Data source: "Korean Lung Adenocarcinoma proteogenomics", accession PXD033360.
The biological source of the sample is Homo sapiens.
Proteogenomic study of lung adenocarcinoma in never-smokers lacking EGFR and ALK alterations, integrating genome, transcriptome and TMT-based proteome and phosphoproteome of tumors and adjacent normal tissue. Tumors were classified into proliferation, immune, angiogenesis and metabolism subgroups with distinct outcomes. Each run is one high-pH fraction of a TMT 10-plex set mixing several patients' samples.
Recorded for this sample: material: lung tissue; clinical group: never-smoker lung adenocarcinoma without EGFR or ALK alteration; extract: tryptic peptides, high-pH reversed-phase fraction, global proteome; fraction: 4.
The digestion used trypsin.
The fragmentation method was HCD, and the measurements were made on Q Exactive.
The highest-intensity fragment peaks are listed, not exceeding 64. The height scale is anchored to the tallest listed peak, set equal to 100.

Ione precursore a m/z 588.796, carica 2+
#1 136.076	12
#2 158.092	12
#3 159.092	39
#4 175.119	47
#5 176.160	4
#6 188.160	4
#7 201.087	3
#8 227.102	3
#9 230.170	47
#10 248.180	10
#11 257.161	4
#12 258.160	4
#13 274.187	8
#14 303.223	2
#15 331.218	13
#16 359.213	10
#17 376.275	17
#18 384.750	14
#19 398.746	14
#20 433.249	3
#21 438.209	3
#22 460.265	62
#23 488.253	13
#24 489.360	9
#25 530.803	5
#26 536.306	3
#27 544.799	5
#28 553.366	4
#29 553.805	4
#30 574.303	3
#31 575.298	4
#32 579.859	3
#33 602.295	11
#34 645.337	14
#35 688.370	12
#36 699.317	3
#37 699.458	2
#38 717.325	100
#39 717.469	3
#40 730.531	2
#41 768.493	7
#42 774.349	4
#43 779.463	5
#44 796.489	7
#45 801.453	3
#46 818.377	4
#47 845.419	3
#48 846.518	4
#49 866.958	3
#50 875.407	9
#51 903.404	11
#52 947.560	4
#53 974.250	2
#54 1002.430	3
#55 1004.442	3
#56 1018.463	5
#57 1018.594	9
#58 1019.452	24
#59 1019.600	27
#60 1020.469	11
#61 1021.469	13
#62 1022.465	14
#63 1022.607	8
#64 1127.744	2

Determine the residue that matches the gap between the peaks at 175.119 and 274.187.
Observed 99.068, residue mass 99.068, matched to valine (V).

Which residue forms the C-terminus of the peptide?
That is arginine (R).

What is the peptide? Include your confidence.
(tmt)-EENDWVR
Confidence: almost certain

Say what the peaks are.
717.33 [b4], 460.27 [y3], 175.12 [y1], 230.17 [tag ion], 159.09 [W immonium], 331.22 [a1], 488.25 [b2], 158.09 [y1-17], 903.40 [b5], 602.30 [b3], 359.21 [b1], 875.41 [a5], 274.19 [y2], 818.38 [y6], 257.16 [y2-17], 575.30 [y4], 574.30 [a3], 699.32 [b4-18]

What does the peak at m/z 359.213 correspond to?
The signal at m/z 359.213 corresponds to b1, namely the first residue (E), charge 1+.

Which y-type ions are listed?
y1, y2, y3, y4 and y6.

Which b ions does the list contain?
b1, b2, b3, b4 and b5.